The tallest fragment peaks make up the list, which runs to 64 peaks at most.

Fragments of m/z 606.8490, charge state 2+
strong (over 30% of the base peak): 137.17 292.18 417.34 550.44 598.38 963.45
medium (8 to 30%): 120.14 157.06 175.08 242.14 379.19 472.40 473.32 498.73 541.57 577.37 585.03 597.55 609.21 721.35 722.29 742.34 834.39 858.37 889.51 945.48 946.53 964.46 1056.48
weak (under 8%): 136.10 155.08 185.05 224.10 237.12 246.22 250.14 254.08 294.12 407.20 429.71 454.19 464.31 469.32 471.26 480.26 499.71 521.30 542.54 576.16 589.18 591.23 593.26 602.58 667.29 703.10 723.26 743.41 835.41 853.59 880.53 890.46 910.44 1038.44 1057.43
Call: IK[+8.0142]ELDHNISK[+8.0142]
Conf.: 99%
Formula: C40[13C]12H89N11[15N]4O17; Monoisotopic mass: 1211.6845 Da; Cleavages seen: 8 of 9; Taxon: Homo sapiens; Neutral mass: 1211.683 Da
Fragment ions: 137.17 [y1-H2O] | 155.08 [y1] | 224.10 [y2-H2O] | 242.14 [y2] | 250.14 [b2] | 379.19 [b3] | 464.31 [a4] | 469.32 [y4] | 550.44 [y9(2+)] | 721.35 [y6] | 834.39 [y7] | 835.41 [y7 M+1] | 858.37 [b7] | 945.48 [y8-H2O] | 946.53 [y8-H2O M+1] | 963.45 [y8] | 964.46 [y8 M+1]

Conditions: Taxon: Homo sapiens. The experiment used Orbitrap Fusion as its mass spectrometer. Fragment masses are of low resolution, good to about 0.5 m/z.